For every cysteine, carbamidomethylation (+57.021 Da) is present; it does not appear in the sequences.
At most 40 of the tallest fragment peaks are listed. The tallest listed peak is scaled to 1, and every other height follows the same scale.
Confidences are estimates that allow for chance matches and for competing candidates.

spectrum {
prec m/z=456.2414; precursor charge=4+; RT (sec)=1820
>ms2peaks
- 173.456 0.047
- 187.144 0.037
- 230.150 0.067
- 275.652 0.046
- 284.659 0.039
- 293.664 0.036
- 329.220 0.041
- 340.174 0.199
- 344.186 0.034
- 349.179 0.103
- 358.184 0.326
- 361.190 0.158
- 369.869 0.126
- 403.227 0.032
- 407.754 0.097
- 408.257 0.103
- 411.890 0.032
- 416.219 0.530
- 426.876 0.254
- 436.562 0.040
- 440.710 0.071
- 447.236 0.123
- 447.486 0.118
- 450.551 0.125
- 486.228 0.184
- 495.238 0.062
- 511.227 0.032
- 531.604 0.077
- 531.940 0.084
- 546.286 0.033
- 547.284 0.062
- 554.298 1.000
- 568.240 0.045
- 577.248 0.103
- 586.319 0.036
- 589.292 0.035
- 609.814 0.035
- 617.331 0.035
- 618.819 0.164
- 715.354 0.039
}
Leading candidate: TKPSTAEPRPPAGEAQGK (0.90)
Mods: none
Theoretical neutral mass: 1820.9381 Da
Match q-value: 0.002
Protein's organism: Mus musculus
Precursor neutral mass: 1820.936 Da
Termini: one end was not made by the enzyme
Order not fixed by the main ion series: T1-K2, P3-T5, P8-A12, G13-E14, A15-K18
Assigned peaks: 230.150 -> b2 | 284.659 -> b6-H2O++ | 293.664 -> b6++ | 349.179 -> b7-H2O++ | 358.184 -> b7++ | 369.869 -> y11+++ | 403.227 -> y4 | 411.890 -> b12+++ | 436.562 -> y13+++ | 531.604 -> y16+++ | 531.940 -> y16+++ isotope | 554.298 -> y11++ | 586.319 -> b6 | 589.292 -> y6 | 609.814 -> y12-H2O++ | 617.331 -> b12++ | 618.819 -> y12++ | 715.354 -> b7

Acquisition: Sample: Mus musculus. Digestion: trypsin. MS/MS on LTQ Orbitrap Elite, fragmentation by CID.